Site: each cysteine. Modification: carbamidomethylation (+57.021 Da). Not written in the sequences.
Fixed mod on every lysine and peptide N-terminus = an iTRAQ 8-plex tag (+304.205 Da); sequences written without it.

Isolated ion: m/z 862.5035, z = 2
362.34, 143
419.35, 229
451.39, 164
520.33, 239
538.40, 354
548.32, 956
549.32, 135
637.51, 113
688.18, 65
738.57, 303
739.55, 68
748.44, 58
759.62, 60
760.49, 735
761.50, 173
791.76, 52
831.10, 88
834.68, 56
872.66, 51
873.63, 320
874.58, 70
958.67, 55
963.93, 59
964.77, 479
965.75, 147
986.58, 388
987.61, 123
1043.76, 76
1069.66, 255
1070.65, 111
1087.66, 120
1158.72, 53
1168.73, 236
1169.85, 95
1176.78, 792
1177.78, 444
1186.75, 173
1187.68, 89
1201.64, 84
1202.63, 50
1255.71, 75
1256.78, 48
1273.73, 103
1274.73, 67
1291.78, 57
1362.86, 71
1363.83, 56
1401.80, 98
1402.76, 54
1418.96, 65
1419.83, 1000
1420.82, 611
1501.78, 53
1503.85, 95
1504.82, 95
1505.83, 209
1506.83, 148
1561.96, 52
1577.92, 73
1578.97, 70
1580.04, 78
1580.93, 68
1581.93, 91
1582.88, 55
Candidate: GGEPDLLTVSK
How sure: near certain
Modifications: only the fixed ones
Formula: C62[13C]14H130N18[15N]2O24
Error: -3.1 ppm
Bond coverage: 9 of 10
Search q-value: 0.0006
Source protein: Nucleolar GTP-binding protein 2 (Gnl2, F7ENI9)
Observed mass: 1722.992 Da
Order not fixed by the main ion series: P4-D5
Ions assigned:
362.34, 143 <b1>
419.35, 229 <b2>
451.39, 164 <y1>
520.33, 239 <a3 or y2-18>
538.40, 354 <y2>
548.32, 956 <b3>
549.32, 135 <b3 13C>
637.51, 113 <y3>
688.18, 65 <unassigned>
738.57, 303 <y4>
739.55, 68 <y4 13C>
748.44, 58 <unassigned>
759.62, 60 <unassigned>
760.49, 735 <b5>
761.50, 173 <b5 13C>
791.76, 52 <unassigned>
831.10, 88 <unassigned>
834.68, 56 <y5-17>
872.66, 51 <unassigned>
873.63, 320 <b6>
874.58, 70 <b6 13C>
958.67, 55 <a7>
963.93, 59 <unassigned>
964.77, 479 <y6>
965.75, 147 <y6 13C>
986.58, 388 <b7>
987.61, 123 <b7 13C>
1043.76, 76 <unassigned>
1069.66, 255 <b8-18>
1070.65, 111 <b8-18 13C>
1087.66, 120 <b8>
1158.72, 53 <unassigned>
1168.73, 236 <b9-18>
1169.85, 95 <b9-18 13C>
1176.78, 792 <y8>
1177.78, 444 <y8 13C>
1186.75, 173 <b9>
1187.68, 89 <b9 13C>
1201.64, 84 <unassigned>
1202.63, 50 <unassigned>
1255.71, 75 <b10-18>
1256.78, 48 <unassigned>
1273.73, 103 <b10>
1274.73, 67 <b10 13C>
1291.78, 57 <unassigned>
1362.86, 71 <y10>
1363.83, 56 <y10 13C>
1401.80, 98 <unassigned>
1402.76, 54 <unassigned>
1418.96, 65 <unassigned>
1419.83, 1000 <unassigned>
1420.82, 611 <unassigned>
1501.78, 53 <unassigned>
1503.85, 95 <unassigned>
1504.82, 95 <unassigned>
1505.83, 209 <unassigned>
1506.83, 148 <unassigned>
1561.96, 52 <unassigned>
1577.92, 73 <unassigned>
1578.97, 70 <unassigned>
1580.04, 78 <unassigned>
1580.93, 68 <unassigned>
1581.93, 91 <unassigned>
1582.88, 55 <unassigned>

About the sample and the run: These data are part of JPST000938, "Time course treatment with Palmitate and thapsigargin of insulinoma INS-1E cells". Origin (species): Rattus rattus. Proteins digested, iTRAQ 8-plex labelled, pooled, fractionated by liquid chromatography (fractions each run separately), analysed by LC-MS/MS on LTQ Orbitrap Velos. Digestion protease: trypsin. Mass spectrometer LTQ Orbitrap Velos, fragmentation CID. The fragment scans are low resolution (about ±0.5 m/z).